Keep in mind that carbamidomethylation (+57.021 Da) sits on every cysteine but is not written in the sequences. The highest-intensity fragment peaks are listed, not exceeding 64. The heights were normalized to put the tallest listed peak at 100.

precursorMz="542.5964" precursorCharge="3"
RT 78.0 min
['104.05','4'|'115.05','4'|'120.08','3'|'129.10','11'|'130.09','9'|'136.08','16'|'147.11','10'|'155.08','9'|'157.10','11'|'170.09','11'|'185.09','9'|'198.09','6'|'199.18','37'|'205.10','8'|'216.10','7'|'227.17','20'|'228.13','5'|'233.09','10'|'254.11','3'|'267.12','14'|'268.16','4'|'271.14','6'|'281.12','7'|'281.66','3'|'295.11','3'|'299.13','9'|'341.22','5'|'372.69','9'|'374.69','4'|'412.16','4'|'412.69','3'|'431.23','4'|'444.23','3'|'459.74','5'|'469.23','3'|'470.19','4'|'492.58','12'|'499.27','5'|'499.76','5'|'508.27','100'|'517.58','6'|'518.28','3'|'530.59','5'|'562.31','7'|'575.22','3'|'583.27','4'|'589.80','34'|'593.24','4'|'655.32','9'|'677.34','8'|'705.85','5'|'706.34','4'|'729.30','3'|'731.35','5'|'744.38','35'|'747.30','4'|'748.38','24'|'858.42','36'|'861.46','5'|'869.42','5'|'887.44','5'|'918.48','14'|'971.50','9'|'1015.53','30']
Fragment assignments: 147.11 y1+ | 562.31 y4+ | 281.66 y4++ | 677.34 y5+ | 748.38 y6+ | 374.69 y6++ | 861.46 y7+ | 918.48 y8+ | 459.74 y8++ | 1015.53 y9+ | 508.27 y9++ | 589.80 y10++ | 655.32 y11++ | 705.85 y12++ | 115.05 b2+ | 216.10 b3+ | 129.10 y1-H2O+ | 130.09 y1-NH3+ | 731.35 y6-NH3+ | 499.27 y9-H2O++ | 499.76 y9-NH3++ | 198.09 b3-H2O+ | 299.13 b4-H2O+ | 593.24 b6-H2O+ | 155.08 int. PG | 205.10 int. TM-CO | 233.09 int. TM | 267.12 int. MY-CO | 268.16 int. PGI | 295.11 int. MY | 431.23 int. YPGI | 104.05 M immonium | 136.08 Y immonium
Leading candidate: GGTTMYPGIADRMQK
ID confidence: 99%
Modified residues: none | Elemental formula: C68H112N20O22S2 | Monoisotopic mass: 1624.7701 Da | Matched intensity: 59% | Backbone bonds with an ion: 11 of 14 | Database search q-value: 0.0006 | Neutral mass: 1624.767 Da | Cleavage: one end was not made by the enzyme | Residues whose order the peaks leave open: R12-Q14

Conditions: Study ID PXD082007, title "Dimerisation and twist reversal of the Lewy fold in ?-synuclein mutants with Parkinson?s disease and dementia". The sample was prepared from Homo sapiens. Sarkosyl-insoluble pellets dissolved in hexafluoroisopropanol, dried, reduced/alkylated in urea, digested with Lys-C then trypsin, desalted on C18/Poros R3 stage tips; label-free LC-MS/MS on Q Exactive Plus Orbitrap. Sample conditions: material: brain; extract: sarkosyl-insoluble fraction; method: label-free LC-MS/MS, Q Exactive Plus. Proteins were proteolysed with trypsin. The data were collected using HCD fragmentation.